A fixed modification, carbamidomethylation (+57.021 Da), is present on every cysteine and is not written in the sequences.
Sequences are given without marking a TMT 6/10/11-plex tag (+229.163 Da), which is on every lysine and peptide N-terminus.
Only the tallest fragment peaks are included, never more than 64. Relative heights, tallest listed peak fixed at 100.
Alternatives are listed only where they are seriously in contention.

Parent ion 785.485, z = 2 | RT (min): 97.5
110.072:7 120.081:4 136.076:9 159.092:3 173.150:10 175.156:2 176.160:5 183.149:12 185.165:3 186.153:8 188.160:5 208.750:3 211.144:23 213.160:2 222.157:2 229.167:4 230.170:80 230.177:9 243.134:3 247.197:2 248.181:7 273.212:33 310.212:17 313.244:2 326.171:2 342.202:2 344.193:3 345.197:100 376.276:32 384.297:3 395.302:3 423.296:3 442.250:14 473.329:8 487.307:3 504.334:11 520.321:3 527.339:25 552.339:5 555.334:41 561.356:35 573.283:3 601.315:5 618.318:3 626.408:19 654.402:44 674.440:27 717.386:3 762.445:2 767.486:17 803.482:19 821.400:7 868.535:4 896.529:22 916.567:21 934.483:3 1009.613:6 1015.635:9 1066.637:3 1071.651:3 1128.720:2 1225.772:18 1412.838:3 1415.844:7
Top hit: DPLVIELGQK (very strong)
Chemical formula: C66[13C]8H126N14[15N]2O20; Calculated mass: 1568.9543 Da; Share of listed intensity explained: 78%; Bond coverage: 9 of 9; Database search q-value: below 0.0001; Organism: Homo sapiens; Order not shown by the fragments: none
Fragment annotation:
ion	m/z
internal PL-CO	183.149
internal LV-CO	185.165
internal PL	211.144
internal LV	213.160
cleaved tag	230.170
internal IE	243.134
internal PLV	310.212
internal VIE	342.202
b1	345.197
y1	376.276
internal PLVI	423.296
b2	442.250
y2-NH3	487.307
y2	504.334
a3	527.339
internal PLVIE	552.339
b3	555.334
y3	561.356
a4	626.408
b4	654.402
y4	674.440
b5	767.486
y5	803.482
a6	868.535
b6	896.529
y6	916.567
b7	1009.613
y7	1015.635
b8	1066.637
y8	1128.720
y9	1225.772

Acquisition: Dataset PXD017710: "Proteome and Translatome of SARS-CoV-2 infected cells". The sample derives from Homo sapiens. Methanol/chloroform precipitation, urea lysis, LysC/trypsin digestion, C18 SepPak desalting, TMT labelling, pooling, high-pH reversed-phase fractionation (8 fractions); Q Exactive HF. Conditions of this sample: run type: fraction series; material: cells; fraction: 4. The digestion used trypsin. Mass spectrometer Q Exactive HF, fragmentation HCD.